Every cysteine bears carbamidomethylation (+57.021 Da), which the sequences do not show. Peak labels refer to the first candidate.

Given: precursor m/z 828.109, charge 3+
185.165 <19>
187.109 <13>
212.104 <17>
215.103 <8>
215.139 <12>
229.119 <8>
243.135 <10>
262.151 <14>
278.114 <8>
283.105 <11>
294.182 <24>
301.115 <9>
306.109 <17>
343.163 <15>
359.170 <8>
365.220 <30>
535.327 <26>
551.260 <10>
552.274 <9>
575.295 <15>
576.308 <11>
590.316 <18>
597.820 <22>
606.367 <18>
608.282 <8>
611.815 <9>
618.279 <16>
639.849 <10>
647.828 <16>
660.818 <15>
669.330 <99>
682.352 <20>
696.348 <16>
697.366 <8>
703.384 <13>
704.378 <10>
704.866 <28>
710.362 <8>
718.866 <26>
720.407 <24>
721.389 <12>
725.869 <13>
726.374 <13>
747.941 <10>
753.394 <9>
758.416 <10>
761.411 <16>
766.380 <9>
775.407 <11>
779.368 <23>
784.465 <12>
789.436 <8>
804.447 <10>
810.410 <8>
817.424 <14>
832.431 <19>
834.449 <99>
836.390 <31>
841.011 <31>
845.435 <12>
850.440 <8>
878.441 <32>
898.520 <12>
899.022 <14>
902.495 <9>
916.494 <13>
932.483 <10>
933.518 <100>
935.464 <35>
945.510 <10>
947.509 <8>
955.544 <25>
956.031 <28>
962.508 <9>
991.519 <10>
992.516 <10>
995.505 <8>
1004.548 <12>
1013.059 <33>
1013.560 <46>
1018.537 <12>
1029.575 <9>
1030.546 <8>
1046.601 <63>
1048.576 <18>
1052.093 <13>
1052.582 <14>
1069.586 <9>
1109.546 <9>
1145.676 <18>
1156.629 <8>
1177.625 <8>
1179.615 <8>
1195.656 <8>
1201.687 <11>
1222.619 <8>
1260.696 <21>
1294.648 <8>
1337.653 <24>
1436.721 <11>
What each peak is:
- y2, 294.18
- y3, 365.22
- y5, 535.33
- y6, 606.37
- y7, 720.41
- y8, 834.45
- y9, 933.52
- y10, 1046.60
- y11, 1145.68
- y12, 1260.70
- b2, 306.11
- b4, 575.30
- b5, 703.38
- b6, 832.43
- b7, 995.51
- b9, 1109.55
- b10, 1222.62
- b10²⁺, 611.82
- b11, 1337.65
- b11²⁺, 669.33
- b12, 1436.72
- b12²⁺, 718.87
- b13²⁺, 775.41
- y8-NH3, 817.42
- y9-NH3, 916.49
- y10-NH3, 1029.58
- y18-H2O²⁺, 945.51
- b11-NH3²⁺, 660.82
- a2, 278.11
- DV-CO internal, 187.11
- DV internal, 215.10
- LD internal, 229.12
- GGLD internal, 343.16
Best candidate: (+43.01)-DFLRKEYGGLDVLVNNAGIAFK
Probability correct: 0.80
Also possible: other 0.20

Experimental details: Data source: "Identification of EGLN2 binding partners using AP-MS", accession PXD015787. The sample analysed here came from Homo sapiens. Sample details: material: cell lysate GST pull-down; extract: GST affinity purification, tryptic peptides. Peptides were produced with trypsin as the protease. Peptides were fragmented with HCD and the spectra were recorded on Q Exactive.